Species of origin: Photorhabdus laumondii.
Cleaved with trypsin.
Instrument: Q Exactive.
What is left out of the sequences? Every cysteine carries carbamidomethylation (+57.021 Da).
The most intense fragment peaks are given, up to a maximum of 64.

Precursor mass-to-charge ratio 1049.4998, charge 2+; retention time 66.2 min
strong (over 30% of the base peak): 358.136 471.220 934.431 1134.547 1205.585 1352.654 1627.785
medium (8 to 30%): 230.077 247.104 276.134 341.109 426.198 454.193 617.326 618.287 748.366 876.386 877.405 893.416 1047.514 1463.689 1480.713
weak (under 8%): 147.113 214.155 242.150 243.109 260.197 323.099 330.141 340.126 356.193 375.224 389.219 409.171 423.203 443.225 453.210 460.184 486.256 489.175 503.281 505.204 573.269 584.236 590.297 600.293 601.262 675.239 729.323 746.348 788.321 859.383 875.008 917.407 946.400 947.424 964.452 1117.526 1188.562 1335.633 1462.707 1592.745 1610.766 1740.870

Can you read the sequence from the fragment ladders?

Precursor m/z = 1049.4998, charge = 2+, neutral mass = 2096.985 Da.

y series, read from the C-terminus, starting from water plus a proton (19.018):
y1 147.113: +128.095 = K
y2 260.197: +113.084 = L/I
y3 375.224: +115.027 = D
y4 503.281: +128.057 = Q
y5 617.326: +114.045 = N
y6 748.366: +131.040 = M
y7 877.405: +129.039 = E
y8 934.431: +57.026 = G
y9 1047.514: +113.083 = L/I
y10 1134.547: +87.033 = S
y11 1205.585: +71.038 = A
y12 1352.654: +147.069 = F
y13 1480.713: +128.059 = Q
y14 1627.785: +147.072 = F
y15 1740.870: +113.085 = L/I
The whole peptide (MH+) lies 357.12 above the last y ion, matching a stretch of undetermined residues

Starting from a proton (1.007), the b series reads from the N-terminus:
b2 230.077: +229.070 = possibly D + N (order not shown)
b3 358.136: +128.059 = Q
b4 471.220: +113.084 = L/I
b5 618.287: +147.067 = F
b6 746.348: +128.061 = Q
b7 893.416: +147.068 = F
b8 964.452: +71.036 = A

Sequence with mass gaps: <gap 229.070>QLFQFASLGEMNQDLK. Mass does not tell L from I, so L stands for either.

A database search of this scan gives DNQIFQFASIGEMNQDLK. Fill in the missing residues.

229.070 Da is DN, whose residues add up to 229.070.
Its calculated mass is 2096.984 Da, and the precursor gives 2096.985.

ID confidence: 99%
Peak identities: y1 (147.113); internal QI-CO (214.155); b2 (230.077); internal QI (242.150); internal NQ (243.109); y2 (260.197); internal FQ (276.134); a3 (330.141); b3-H2O (340.126); b3-NH3 (341.109); internal NQI (356.193); b3 (358.136); y3 (375.224); internal QIF (389.219); internal FQF (423.203); a4 (443.225); b4-H2O (453.210); b4-NH3 (454.193); b4 (471.220); y4-NH3 (486.256); internal MNQD (489.175); y4 (503.281); a5 (590.297); b5-NH3 (601.262); y5 (617.326); b5 (618.287); b6-NH3 (729.323); b6 (746.348); y6 (748.366); b7-NH3 (876.386); y7 (877.405); b7 (893.416); y8-NH3 (917.407); y8 (934.431); b8-NH3 (947.424); b8 (964.452); y9 (1047.514); y10-NH3 (1117.526); y10 (1134.547); y11-NH3 (1188.562); y11 (1205.585); y12-NH3 (1335.633); y12 (1352.654); y13-H2O (1462.707); y13 (1480.713); y14-NH3 (1610.766); y14 (1627.785); y15 (1740.870)